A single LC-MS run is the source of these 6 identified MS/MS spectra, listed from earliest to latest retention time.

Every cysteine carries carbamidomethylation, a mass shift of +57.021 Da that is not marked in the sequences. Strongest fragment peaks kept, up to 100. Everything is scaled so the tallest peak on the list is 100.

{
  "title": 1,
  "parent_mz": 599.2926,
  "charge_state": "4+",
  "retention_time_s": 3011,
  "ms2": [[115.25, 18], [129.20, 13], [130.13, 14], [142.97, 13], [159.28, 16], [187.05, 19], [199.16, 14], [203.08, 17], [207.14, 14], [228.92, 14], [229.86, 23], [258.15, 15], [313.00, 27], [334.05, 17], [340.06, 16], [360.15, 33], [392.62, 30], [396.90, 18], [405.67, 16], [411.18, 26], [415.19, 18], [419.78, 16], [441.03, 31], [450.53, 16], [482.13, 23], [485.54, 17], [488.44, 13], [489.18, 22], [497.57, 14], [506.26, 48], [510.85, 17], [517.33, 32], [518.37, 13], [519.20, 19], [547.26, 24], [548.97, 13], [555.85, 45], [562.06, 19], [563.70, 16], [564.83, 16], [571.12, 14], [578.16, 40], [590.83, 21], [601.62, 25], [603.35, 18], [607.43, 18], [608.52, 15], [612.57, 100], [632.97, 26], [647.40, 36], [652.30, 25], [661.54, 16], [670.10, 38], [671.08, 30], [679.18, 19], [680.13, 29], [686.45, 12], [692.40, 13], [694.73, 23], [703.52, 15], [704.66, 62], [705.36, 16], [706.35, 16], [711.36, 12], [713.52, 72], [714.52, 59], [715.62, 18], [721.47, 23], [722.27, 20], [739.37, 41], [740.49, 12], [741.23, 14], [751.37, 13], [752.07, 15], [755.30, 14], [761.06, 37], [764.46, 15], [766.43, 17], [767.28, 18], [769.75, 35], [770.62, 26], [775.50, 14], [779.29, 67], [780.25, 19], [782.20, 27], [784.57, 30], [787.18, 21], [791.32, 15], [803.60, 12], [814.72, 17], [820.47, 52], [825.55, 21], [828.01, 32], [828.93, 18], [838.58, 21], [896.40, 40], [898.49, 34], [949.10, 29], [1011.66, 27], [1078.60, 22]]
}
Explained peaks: y3 360.15, b9++ 419.78, y10++ 555.85, y11++ 612.57, y6 647.40, b7 652.30, y12++ 670.10, b14++ 692.40, y13++ 713.52, b8 739.37, b8 isotope 740.49, y7-H2O 766.43, y14++ 779.29, y7 784.57, b9-H2O 820.47, y8 898.49, y9 1011.66
Possible sequences:
#1 AAESHGVSVMSDLVINHTADNAR (confidence 0.99)
Mods: none
Chemical formula: C98H160N32O36S
Calculated mass: 2393.1394 Da
Precursor error: +0.8 ppm

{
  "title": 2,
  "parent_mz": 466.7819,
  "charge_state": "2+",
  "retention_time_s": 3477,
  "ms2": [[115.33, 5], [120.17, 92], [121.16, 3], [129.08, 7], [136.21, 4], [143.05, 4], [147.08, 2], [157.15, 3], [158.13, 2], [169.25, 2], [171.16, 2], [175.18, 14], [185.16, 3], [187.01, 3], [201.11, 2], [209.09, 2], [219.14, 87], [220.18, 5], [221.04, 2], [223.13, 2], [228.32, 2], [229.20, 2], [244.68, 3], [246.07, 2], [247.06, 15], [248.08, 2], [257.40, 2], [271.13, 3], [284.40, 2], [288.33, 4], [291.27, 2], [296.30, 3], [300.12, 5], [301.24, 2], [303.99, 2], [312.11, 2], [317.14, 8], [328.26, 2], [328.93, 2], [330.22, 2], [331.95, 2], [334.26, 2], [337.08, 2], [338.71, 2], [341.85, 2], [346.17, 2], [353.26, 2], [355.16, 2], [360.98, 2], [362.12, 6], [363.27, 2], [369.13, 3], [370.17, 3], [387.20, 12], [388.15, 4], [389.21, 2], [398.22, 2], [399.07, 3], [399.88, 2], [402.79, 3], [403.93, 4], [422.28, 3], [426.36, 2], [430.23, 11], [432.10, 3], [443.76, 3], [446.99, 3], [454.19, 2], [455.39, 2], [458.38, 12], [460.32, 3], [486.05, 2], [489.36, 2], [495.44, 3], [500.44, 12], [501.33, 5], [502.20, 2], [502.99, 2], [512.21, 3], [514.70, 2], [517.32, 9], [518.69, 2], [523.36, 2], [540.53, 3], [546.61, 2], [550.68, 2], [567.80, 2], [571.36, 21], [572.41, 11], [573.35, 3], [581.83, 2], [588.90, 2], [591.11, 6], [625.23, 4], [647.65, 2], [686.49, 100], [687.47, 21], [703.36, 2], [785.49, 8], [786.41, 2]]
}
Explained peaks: y1-H2O 157.15, y1 175.18, a2 219.14, b2 247.06, y2-NH3 271.13, y2 288.33, b3 362.12, b3 isotope 363.27, y3 387.20, y3 isotope 388.15, y4 500.44, y4 isotope 501.33, y5 571.36, y6 686.49, y6 isotope 687.47, y7 785.49, y7 isotope 786.41
Possible sequences:
#1 FVDAIVIR (confidence 0.99)
Mods: none
Chemical formula: C44H73N11O11
Calculated mass: 931.5491 Da
Precursor error: +0.2 ppm

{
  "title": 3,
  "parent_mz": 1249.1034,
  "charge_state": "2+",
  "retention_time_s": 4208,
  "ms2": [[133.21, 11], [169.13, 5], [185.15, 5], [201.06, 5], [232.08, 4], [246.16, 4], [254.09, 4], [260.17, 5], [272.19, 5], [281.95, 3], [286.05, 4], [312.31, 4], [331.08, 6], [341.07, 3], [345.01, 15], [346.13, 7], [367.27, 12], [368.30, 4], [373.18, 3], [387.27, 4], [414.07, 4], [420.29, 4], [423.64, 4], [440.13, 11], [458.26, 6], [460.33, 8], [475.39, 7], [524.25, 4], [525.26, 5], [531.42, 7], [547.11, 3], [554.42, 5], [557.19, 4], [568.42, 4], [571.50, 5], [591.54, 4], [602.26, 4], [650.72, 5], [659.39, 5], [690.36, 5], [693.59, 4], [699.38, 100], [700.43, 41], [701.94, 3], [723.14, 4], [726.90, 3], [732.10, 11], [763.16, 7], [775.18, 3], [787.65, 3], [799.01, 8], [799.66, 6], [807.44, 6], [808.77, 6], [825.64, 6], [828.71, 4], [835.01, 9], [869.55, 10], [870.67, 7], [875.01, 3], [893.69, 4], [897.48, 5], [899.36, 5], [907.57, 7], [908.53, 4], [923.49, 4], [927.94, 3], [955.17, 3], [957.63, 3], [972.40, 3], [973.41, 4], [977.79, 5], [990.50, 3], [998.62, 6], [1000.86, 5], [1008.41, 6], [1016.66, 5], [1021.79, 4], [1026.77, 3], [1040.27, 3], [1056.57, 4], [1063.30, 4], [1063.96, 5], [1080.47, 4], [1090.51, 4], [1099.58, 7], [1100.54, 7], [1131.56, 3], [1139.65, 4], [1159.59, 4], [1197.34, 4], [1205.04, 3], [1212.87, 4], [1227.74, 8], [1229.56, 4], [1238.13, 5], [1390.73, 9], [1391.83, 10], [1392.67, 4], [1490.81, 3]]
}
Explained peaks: b2 185.15, y2 260.17, b3 345.01, b4-H2O 440.13, b4 458.26, y4 460.33, y5 531.42, y6 602.26, y7 699.38, y7 isotope 700.43, y9 869.55, y9 isotope 870.67, b9-H2O 990.50, y10 998.62, b9 1008.41, y11 1099.58, y12 1227.74, y13 1390.73, y13 isotope 1391.83
Possible sequences:
#1 IACLCSSDTVYQTEAVPAAEALK (confidence 0.99)
Mods: only the fixed ones
Chemical formula: C106H173N27O38S2
Calculated mass: 2496.1876 Da
Precursor error: +1.8 ppm

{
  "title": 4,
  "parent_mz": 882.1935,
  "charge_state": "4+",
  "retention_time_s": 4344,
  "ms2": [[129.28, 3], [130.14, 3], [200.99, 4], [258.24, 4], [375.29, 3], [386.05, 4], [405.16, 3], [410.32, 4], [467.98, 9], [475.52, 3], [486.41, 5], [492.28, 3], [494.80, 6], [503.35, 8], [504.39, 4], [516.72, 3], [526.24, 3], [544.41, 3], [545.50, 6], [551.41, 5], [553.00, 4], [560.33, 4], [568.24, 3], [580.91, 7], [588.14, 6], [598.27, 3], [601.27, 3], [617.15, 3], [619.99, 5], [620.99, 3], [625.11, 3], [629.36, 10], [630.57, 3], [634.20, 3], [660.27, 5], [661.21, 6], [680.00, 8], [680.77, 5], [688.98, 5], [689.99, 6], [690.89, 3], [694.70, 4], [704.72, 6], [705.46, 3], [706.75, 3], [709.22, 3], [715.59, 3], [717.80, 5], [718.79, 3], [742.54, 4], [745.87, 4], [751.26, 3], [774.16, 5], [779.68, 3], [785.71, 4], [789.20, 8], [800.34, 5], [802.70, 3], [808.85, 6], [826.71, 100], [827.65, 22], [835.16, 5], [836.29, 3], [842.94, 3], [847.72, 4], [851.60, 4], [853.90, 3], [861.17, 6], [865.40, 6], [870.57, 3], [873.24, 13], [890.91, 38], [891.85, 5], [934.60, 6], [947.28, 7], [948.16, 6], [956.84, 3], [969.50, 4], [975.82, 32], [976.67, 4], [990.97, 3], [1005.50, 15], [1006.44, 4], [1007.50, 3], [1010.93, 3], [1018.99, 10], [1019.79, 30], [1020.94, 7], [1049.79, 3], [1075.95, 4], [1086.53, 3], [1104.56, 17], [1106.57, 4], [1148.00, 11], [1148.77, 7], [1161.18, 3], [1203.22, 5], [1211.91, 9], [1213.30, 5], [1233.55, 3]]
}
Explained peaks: b3 375.29, b8++ 467.98, y19+++ or b13-H2O++ 680.00, b15++ 789.20, y15++ 826.71, y16++ 890.91, y18++ 975.82, b9 1005.50, b9 isotope 1006.44, y19++ 1018.99, b10 1104.56, y22++ 1148.00, y23++ 1211.91
Possible sequences:
#1 RAM[Oxidation]GLNCDAVQSGISGLQPFSCPLPSPRPLGAR (confidence 0.99)
Mods: oxidation on M3
Chemical formula: C149H245N47O46S3
Calculated mass: 3524.7439 Da
Precursor error: +0.3 ppm

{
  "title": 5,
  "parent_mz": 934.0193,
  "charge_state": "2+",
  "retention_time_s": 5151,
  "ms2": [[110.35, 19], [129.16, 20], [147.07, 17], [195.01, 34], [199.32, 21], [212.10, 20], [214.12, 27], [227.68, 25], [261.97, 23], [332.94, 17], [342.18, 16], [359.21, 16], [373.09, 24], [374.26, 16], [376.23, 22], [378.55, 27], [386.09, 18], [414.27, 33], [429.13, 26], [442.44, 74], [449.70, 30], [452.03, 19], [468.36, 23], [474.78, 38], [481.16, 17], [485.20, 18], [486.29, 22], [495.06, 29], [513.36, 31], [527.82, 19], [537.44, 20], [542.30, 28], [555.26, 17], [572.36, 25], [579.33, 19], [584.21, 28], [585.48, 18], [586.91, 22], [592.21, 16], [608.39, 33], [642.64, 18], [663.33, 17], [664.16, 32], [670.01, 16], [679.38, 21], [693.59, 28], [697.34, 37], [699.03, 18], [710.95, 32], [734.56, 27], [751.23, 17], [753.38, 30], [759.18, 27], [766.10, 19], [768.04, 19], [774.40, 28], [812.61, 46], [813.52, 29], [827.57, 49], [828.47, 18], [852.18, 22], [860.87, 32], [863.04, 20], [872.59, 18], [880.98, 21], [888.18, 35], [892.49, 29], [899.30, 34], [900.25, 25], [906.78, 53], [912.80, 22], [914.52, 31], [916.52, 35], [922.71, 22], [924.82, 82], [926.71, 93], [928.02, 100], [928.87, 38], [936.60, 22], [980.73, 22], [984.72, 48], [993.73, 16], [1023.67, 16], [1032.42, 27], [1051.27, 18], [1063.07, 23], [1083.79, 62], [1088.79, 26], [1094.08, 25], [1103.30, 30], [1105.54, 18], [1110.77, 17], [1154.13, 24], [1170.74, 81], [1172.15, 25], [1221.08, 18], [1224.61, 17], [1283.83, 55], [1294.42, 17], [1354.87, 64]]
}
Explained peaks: b3 212.10, b5 414.27, y4 442.44, b6 513.36, y5-H2O 537.44, y13++ 642.64, b8-H2O 679.38, b8 697.34, y8 812.61, y8 isotope 813.52, precursor-H2O++ 924.82, b11-H2O 936.60, y10 984.72, y11 1083.79, y12 1170.74, y13 1283.83, y14 1354.87
Possible sequences:
#1 GPGSDVALSVATSGLLPVAR (confidence 0.99)
Mods: none
Chemical formula: C81H139N23O27
Calculated mass: 1866.0211 Da
Precursor error: +1.6 ppm

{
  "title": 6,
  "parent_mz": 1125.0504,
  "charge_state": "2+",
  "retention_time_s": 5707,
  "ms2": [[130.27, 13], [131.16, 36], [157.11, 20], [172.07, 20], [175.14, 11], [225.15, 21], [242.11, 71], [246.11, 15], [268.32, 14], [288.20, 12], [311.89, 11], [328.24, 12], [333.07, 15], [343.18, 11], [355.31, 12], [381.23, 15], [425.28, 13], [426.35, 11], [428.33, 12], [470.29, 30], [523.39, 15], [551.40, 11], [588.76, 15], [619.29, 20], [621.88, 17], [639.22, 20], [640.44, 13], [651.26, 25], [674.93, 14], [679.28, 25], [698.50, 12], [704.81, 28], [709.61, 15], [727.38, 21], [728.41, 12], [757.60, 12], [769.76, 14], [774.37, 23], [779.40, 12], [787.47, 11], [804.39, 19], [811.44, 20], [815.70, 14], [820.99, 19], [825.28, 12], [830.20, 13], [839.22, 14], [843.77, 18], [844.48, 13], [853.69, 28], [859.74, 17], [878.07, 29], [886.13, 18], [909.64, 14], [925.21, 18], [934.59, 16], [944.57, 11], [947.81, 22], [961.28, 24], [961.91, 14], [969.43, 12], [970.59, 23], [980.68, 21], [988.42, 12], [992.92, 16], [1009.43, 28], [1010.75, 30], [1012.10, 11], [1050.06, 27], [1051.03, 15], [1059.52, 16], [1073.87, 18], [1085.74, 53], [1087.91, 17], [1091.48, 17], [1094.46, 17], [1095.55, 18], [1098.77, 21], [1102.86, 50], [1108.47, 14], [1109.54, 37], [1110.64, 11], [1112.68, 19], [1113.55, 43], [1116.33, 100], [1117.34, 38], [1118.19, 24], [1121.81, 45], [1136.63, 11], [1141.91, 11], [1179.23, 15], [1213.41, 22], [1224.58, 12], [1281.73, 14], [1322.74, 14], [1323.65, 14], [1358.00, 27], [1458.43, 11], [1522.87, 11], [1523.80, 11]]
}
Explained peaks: y1-H2O 157.11, y1 175.14, b2-NH3 225.15, b2 242.11, y2 246.11, b3 355.31, b5-H2O 523.39, y5-H2O 619.29, b7 727.38, b7 isotope 728.41, y7 779.40, b8-NH3 811.44, y9 1009.43, y10-NH3 1091.48, y10 1108.47, precursor-H2O++ 1116.33, y12 1322.74, b13-H2O 1323.65, y14 1522.87
Possible sequences:
#1 LQLADGETVDVVTEAADEFAR (confidence 0.99)
Mods: none
Chemical formula: C96H153N25O37
Calculated mass: 2248.0859 Da
Precursor error: +0.1 ppm

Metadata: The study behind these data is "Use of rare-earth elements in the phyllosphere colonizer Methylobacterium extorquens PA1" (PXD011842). Source organism: Methylorubrum extorquens PA1. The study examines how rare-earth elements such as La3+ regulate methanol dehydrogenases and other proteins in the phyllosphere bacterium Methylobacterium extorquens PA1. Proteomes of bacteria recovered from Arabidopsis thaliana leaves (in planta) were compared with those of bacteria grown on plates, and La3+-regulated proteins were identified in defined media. Sample conditions: strain: PA1; material: bacterial cells; setting: in planta (Arabidopsis thaliana phyllosphere). Cleaved with trypsin. Instrument: Orbitrap Fusion (fragmentation by HCD). Expect fragment mass errors of up to 0.5 m/z.